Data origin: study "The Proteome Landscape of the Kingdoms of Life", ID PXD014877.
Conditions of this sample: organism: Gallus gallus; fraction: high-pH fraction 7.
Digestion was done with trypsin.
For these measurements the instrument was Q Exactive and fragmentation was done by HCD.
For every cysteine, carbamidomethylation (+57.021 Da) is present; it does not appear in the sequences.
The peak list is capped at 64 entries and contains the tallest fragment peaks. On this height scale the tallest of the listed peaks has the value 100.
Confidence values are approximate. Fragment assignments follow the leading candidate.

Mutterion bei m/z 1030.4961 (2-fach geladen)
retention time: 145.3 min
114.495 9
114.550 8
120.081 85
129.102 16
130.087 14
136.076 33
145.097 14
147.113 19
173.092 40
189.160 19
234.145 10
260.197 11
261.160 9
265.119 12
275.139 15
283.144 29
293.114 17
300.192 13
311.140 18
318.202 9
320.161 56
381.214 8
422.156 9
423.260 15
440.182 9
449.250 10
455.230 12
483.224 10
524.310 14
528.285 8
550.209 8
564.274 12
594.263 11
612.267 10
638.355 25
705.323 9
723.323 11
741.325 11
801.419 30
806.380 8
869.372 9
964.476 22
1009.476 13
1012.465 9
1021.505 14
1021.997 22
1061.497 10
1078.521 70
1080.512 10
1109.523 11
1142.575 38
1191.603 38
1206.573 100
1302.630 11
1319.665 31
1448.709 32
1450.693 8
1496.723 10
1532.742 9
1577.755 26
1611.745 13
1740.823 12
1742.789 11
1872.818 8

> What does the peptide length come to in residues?
Length: 16 residues.

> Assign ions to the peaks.
120.08	F immonium
129.10	y1-H2O
130.09	y1-NH3
136.08	Y immonium
145.10	a2
147.11	y1
173.09	b2
260.20	y2
265.12	int TY
283.14	int FY-CO
293.11	int YE
311.14	int FY
320.16	b3
422.16	int YEE
423.26	y3
440.18	int FYE
455.23	a4
483.22	b4
524.31	y4
612.27	b5
638.36	y5
801.42	y6
869.37	b7
964.48	y7
1061.50	y8-NH3
1078.52	y8
1191.60	y9
1302.63	y10-NH3
1319.67	y10
1448.71	y11
1577.76	y12
1740.82	y13

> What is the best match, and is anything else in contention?
TAFYEEQINYYNTYIK (0.90)

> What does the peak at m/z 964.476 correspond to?
m/z 964.476 = y7; the last 7 residues (YYNTYIK), charge 1+.